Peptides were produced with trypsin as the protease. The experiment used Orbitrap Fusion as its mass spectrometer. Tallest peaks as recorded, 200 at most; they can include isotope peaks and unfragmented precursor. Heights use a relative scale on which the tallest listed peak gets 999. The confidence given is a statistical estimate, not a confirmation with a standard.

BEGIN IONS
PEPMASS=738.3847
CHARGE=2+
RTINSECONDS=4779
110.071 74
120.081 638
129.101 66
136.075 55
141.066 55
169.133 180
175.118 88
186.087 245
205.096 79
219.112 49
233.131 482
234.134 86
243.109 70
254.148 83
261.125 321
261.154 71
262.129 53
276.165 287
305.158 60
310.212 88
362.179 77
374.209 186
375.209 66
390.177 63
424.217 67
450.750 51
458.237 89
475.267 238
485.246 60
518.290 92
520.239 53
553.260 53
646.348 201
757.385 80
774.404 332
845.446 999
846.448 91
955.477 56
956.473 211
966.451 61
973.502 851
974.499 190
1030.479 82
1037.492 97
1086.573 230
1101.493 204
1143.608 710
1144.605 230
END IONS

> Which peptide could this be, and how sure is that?
GGAFGLQAQQLETR
Est. probability: 99%

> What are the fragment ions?
845.446 is y7, 973.502 is y8, 1143.608 is y10, 120.081 is imm. F, 774.404 is y6, 276.165 is y2, 186.087 is b3, 1086.573 is y9, 1144.605 is y10 13C, 956.473 is y8-NH3, 646.348 is y5, 974.499 is y8 13C, 518.290 is y4, 846.448 is y7 13C, 175.118 is y1, 757.385 is y6-NH3, 205.096 is internal FG, 362.179 is a5, 390.177 is b5, 485.246 is b6-H2O, 219.112 is internal AF

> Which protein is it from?
Protein kinase domain-containing protein (CHLRE_03g204300v5, A0A2K3DZ53), residues 87 to 100.

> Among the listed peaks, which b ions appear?
b3 and b5.

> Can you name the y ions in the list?
y1, y2, y4, y5, y6, y7, y8, y9 and y10.

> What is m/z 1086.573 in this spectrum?
The m/z 1086.573 peak is y9, meaning the last 9 residues (LQAQQLETR), charge 1+.